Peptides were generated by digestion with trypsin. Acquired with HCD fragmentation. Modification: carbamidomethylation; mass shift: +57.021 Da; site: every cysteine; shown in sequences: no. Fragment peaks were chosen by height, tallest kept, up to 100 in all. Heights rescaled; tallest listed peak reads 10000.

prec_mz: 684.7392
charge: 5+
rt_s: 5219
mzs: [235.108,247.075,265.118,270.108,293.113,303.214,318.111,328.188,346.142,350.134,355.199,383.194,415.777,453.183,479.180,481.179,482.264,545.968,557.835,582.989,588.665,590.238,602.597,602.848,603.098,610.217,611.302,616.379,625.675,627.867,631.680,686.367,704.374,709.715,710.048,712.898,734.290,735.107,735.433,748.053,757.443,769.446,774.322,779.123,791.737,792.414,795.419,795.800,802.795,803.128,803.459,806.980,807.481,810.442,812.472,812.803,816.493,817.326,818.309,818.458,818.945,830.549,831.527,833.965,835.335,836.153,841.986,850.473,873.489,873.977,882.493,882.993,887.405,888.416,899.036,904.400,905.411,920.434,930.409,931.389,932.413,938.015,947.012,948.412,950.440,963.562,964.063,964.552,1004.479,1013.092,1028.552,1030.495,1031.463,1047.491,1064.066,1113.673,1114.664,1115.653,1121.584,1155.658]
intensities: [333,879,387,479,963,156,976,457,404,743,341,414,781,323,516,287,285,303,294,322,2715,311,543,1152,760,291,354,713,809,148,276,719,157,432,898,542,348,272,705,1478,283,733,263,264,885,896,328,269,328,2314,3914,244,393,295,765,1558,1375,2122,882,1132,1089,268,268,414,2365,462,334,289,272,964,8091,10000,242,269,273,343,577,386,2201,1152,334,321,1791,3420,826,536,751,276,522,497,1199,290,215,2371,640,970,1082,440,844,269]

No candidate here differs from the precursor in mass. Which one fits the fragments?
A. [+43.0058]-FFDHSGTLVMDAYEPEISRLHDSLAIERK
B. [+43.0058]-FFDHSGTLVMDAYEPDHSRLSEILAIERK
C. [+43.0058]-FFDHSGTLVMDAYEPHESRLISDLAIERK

Option: A; peptide: [+43.0058]-FFDHSGTLVMDAYEPEISRLHDSLAIERK.

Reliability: almost certain
Peak identities: y15^2 13C at 882.993, y15^2 at 882.493, b8 at 948.412, y15^3 at 588.665, b9 at 1047.491, b7 at 835.335, b8-H2O at 930.409, b7-H2O at 817.326, y16^2 at 947.012, y19^3 at 748.053, y7 at 816.493, y17^2 at 1028.552, int. MDA at 318.111, y15-NH3^2 at 873.977, int. YE at 293.113, y18^3 13C at 710.048, y20^3 at 791.737, int. MD at 247.075, y19^2 at 1121.584, int. DAY at 350.134, y13^2 at 769.446, y5 at 616.379, y18^2 at 1064.066, y12^2 at 712.898, int. DAYE at 479.180, y18^3 at 709.715, y14^2 at 833.965, int. VMD at 346.142, int. YE-CO at 265.118, a8 at 920.434, b6 at 734.290, int. AY at 235.108, b3 at 453.183, y16-H2O^2 at 938.015, b4 at 590.238, int. MDAY at 481.179, y16^3 at 631.680, y15-H2O^2 at 873.489, y2 at 303.214